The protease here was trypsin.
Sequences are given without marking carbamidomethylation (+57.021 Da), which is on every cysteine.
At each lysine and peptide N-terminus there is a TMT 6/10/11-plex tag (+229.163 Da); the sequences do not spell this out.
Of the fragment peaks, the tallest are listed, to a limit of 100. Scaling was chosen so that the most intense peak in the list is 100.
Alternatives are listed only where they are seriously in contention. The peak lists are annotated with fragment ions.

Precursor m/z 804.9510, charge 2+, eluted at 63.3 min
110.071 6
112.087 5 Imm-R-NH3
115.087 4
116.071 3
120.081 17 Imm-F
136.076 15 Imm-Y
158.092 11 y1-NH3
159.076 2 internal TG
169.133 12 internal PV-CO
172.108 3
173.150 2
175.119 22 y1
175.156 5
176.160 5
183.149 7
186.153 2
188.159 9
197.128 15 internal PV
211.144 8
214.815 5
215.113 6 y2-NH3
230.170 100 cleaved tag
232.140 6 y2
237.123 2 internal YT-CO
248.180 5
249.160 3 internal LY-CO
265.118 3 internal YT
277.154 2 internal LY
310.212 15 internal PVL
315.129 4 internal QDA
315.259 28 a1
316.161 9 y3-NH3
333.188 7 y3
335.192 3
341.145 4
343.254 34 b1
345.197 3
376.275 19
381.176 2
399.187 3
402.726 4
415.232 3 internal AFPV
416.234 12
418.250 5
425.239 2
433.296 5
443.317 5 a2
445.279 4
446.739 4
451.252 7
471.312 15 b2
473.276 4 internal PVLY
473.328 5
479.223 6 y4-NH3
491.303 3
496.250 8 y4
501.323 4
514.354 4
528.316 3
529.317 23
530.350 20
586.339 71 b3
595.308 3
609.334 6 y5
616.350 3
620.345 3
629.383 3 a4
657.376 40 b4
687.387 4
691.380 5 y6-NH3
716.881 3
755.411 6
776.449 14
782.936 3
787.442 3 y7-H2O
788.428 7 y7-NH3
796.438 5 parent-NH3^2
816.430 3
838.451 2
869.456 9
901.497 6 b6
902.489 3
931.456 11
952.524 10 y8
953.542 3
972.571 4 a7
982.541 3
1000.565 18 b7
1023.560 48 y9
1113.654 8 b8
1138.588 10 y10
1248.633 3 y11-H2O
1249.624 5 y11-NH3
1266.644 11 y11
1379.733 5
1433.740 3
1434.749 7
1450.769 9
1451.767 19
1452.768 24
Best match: LQDAFPVLYTGR, 99%
Mods: only the fixed ones | Elemental formula: C72[13C]4H118N17[15N]O20 | Calculated monoisotopic mass: 1607.8874 Da | Mass error: +0.0 ppm | Intensity explained: 64% | Observed mass: 1607.887 Da | Residues whose order the peaks leave open: F5-P6